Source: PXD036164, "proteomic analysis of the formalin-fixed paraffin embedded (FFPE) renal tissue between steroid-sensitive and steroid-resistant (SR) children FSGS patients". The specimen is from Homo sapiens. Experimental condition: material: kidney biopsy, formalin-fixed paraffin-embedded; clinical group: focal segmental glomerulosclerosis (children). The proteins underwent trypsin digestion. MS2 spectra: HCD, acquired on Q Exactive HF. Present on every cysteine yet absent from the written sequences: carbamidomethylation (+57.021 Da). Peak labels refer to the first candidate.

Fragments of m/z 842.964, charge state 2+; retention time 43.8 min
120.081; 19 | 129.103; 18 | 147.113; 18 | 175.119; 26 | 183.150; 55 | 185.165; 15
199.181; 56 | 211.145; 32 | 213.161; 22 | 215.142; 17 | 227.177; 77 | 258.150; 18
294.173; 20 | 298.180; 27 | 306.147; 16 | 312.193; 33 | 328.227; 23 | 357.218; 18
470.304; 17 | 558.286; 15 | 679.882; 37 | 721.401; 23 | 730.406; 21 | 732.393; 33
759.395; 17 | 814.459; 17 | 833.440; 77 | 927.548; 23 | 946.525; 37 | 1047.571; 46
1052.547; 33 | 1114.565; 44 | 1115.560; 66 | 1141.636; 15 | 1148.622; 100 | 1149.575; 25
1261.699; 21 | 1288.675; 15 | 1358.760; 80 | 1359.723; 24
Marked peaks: none
Candidates: no confident match
Neutral mass: 1683.913 Da